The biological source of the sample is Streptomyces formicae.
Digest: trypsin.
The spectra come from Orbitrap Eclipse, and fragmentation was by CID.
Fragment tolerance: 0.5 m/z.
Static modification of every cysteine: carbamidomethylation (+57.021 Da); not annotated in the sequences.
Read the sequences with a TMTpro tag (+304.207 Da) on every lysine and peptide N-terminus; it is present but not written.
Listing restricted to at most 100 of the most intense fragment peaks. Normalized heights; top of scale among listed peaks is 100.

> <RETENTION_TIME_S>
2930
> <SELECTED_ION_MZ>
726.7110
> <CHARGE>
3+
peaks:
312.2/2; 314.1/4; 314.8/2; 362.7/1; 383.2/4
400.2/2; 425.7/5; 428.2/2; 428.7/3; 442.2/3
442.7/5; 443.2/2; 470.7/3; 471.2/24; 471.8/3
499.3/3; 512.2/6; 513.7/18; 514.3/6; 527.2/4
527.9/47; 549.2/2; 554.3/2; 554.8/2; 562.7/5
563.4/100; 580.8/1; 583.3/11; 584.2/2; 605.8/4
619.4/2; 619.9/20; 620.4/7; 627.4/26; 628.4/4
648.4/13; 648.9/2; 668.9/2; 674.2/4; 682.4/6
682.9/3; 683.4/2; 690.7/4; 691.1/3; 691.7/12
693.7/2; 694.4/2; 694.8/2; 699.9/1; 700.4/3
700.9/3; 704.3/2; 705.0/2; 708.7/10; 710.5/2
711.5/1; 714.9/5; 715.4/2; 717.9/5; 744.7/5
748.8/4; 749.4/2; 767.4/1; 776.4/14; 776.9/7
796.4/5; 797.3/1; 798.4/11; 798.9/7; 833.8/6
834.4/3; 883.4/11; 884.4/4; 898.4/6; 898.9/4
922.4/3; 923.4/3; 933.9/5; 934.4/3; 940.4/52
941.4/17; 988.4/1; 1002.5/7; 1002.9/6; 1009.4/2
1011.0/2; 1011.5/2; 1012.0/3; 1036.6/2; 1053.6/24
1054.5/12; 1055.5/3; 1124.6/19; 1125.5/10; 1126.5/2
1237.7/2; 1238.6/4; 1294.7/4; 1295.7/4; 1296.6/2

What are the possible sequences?
HANPCGIAIGSNVAEAHR (confidence 0.99)

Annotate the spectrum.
{"312.2": "y2", "383.2": "y3", "512.2": "y4", "583.3": "y5", "682.4": "y6", "796.4": "y7", "883.4": "y8", "940.4": "y9", "1053.6": "y10", "527.2": "y10 2+", "1124.6": "y11", "562.7": "y11 2+", "1237.7": "y12", "619.4": "y12 2+", "1294.7": "y13", "776.4": "y15 2+", "442.2": "b1", "627.4": "b3", "1238.6": "b9", "691.7": "b11 2+", "748.8": "b12 2+", "798.4": "b13 2+", "1002.5": "b17 2+", "471.2": "b6 2+ or y9 2+", "584.2": "y5 isotope", "628.4": "b3 isotope", "797.3": "y7 isotope"}

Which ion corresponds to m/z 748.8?
Assignment for m/z 748.8: b12 2+, i.e. the first 12 residues (HANPCGIAIGSN), charge 2+.

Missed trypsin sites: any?
Zero missed sites.

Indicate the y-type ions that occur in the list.
y2, y3, y4, y5, y6, y7, y8, y9, y10, y11, y12, y13 and y15.

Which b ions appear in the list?
b1, b3, b9, b11, b12, b13 and b17.